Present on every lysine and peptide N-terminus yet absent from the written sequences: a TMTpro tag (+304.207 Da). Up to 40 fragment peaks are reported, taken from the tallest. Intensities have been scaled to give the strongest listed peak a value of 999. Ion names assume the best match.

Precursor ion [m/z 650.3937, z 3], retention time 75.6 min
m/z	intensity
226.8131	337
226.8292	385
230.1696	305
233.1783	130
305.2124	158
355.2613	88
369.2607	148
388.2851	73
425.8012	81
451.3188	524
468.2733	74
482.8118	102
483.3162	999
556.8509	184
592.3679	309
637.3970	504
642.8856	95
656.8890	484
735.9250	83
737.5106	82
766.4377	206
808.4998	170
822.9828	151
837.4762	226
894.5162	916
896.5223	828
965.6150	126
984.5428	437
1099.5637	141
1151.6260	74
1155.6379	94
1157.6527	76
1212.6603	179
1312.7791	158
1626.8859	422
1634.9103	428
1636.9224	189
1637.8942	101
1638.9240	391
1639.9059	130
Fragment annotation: y1 +K = 451.32, y2 +W = 637.40, y3 +E = 766.44, y4 +A = 837.48, y5 +F = 984.54, y6 +D = 1099.56, y7 +L = 1212.66, b1 +K = 737.51, b1++ = 369.26, b2++ +L = 425.80, b3 +D = 965.62, b3++ = 483.32, b4++ +F = 556.85, b5++ +A = 592.37, b6 +E = 1312.78, b6++ = 656.89, intact tag = 305.21
Sequence: KLDFAEWK
Reliability: firm, 99%
Calculated mass: 1948.1604 Da
Precursor mass error: -0.6 ppm
Share of listed intensity explained: 47%
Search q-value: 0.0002
Protein's organism: Bdellovibrio bacteriovorus
Neutral mass: 1948.159 Da

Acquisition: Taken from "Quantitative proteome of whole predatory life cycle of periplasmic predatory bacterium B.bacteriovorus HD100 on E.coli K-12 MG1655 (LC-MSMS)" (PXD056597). The sample was obtained from Bdellovibrio bacteriovorus HD100. The sample: strain: HD100 and K-12 MG1655; material: cell pellet; genotype: wild type; medium: Ca/HEPES buffer. Digestion of the proteins employed trypsin. Spectra were acquired on Orbitrap Fusion Lumos.